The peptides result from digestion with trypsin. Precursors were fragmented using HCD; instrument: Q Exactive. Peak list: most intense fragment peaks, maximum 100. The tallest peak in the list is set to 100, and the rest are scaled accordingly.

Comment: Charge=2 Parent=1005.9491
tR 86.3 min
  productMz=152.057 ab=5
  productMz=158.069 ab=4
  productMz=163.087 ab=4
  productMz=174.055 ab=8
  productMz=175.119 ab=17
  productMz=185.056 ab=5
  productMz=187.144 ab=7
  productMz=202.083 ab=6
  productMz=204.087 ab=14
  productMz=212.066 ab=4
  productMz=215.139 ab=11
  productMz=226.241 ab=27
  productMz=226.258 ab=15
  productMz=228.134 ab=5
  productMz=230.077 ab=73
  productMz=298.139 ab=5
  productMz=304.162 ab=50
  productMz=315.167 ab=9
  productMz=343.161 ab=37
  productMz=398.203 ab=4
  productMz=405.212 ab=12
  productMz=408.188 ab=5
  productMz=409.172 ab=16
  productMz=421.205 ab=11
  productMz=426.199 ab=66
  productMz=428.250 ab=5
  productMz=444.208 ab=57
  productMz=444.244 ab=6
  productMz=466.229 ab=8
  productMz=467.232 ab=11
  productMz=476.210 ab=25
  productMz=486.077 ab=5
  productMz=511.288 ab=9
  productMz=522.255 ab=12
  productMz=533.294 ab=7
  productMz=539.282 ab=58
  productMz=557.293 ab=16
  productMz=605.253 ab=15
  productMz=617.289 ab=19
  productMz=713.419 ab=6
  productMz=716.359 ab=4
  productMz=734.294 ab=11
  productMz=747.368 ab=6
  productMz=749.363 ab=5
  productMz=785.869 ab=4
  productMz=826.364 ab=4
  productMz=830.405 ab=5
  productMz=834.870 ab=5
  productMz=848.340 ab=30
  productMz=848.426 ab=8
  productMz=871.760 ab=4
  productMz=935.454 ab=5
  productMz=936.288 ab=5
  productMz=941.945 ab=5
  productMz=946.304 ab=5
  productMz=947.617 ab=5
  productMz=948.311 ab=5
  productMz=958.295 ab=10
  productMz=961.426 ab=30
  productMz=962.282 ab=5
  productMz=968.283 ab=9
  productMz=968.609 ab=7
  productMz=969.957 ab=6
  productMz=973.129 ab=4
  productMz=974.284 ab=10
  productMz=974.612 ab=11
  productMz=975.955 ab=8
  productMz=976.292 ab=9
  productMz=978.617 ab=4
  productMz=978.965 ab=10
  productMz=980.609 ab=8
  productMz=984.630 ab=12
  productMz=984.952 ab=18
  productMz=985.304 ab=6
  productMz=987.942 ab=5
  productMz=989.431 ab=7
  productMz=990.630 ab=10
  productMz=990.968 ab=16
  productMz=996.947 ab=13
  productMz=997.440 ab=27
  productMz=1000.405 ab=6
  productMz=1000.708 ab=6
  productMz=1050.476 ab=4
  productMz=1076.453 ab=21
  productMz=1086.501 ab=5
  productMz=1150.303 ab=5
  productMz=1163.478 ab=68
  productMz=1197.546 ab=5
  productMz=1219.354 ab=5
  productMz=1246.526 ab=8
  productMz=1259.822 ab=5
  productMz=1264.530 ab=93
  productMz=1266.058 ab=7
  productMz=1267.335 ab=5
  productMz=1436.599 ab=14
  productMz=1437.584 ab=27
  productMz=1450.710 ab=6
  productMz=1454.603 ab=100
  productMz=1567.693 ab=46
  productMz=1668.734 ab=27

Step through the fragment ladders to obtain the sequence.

Neutral precursor mass: 2009.884 Da, from m/z 1005.9491 at charge 2+.

y ions, from the C-terminus, starting at water plus a proton (19.018):
y1 175.119: +156.101 = R
y2 304.162: +129.043 = E
y4 476.210: +172.048 = tentatively D + G, order unknown
y5 605.253: +129.043 = E
y6 734.294: +129.041 = E
y7 848.340: +114.046 = N
y8 961.426: +113.086 = L/I
y9 1076.453: +115.027 = D
y10 1163.478: +87.025 = S
y11 1264.530: +101.052 = T
y12 1454.603: +190.073 = W(+3.99)
y13 1567.693: +113.090 = L/I
y14 1668.734: +101.041 = T
Remainder from the last y ion to MH+: 342.16 = an open gap

The b ladder begins at 1.007 (a proton) and is read from the N-terminus:
b2 230.077: +229.070 = tentatively D + N, order unknown
b3 343.161: +113.084 = L/I
b4 444.208: +101.047 = T
b5 557.293: +113.085 = L/I
b6 747.368: +190.075 = W(+3.99)
b8 935.454: +188.086 = tentatively S + T, order unknown
b9 1050.476: +115.022 = D

Putting the steps together: (229.070 Da)LTLW(+3.99)TSDLNEE(172.048 Da)ER. This is not a full sequence. L stands for leucine or isoleucine, which have the same mass.

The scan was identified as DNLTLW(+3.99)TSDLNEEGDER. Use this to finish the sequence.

- DN: calculated 229.070, observed 229.070
- GD: calculated 172.048, observed 172.048
Peptide mass: 2009.881 Da (calculated).

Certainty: good
Fragment annotation:
y12: 1454.603
y11: 1264.530
b2: 230.077
y10: 1163.478
b4-H2O: 426.199
b5-H2O: 539.282
b4: 444.208
y2: 304.162
y13: 1567.693
b3: 343.161
y8: 961.426
y7: 848.340
parent-NH3(2+): 997.440
y12-NH3: 1437.584
y14: 1668.734
y4: 476.210
y9: 1076.453
y1: 175.119
b5: 557.293
y5: 605.253
y12-H2O: 1436.599
parent-H2O(2+): 996.947
internal TLW(+3.99): 405.212
y6: 734.294
internal LT: 215.139
a3: 315.167
y11-H2O: 1246.526
internal LT-CO: 187.144
b6: 747.368
a2: 202.083
b8: 935.454
b7-H2O: 830.405
internal NL: 228.134
y14(2+): 834.870
b9: 1050.476
y14-NH3(2+): 826.364
b2-H2O: 212.066